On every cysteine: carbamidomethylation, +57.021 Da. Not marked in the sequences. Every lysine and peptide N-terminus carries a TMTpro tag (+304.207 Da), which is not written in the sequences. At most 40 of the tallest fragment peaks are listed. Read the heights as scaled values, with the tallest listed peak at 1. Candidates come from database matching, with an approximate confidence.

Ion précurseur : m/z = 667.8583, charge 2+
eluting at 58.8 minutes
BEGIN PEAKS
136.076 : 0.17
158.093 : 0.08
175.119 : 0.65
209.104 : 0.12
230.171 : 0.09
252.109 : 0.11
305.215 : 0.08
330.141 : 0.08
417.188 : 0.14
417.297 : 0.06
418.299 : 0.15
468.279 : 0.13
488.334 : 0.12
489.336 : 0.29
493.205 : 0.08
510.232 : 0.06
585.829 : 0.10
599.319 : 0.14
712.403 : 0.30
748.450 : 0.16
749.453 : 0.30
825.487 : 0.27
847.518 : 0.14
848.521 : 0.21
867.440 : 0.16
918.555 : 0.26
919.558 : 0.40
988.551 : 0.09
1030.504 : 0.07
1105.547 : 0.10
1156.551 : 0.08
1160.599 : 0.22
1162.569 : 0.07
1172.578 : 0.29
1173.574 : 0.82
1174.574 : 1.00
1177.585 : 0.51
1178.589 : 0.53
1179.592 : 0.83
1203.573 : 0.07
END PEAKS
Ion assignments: y1 (175.12); y4 (510.23); y7 (867.44); b1 (468.28); b2 (599.32); b3 (712.40); b4 (825.49); b5 (988.55); b7 (1160.60); y1-NH3 (158.09); y3-NH3 (330.14); y4-NH3 (493.21); immonium Y (136.08); cleaved tag (305.22)
What it could be:
1) YMLLYGDR [99%]
PTMs: only the fixed ones | Elemental formula: C55[13C]7H96N12[15N]2O16S | Calculated mass: 1333.7025 Da | Precursor mass error: -0.3 ppm | Share of listed intensity explained: 27% | Bonds covered: 6 of 7 | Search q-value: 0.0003 | Residues whose order the peaks leave open: G6-D7

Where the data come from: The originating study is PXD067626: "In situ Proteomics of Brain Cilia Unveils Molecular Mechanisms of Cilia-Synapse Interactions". The biological material was derived from Mus musculus. Proteins were proteolysed with trypsin. The data were collected using HCD fragmentation.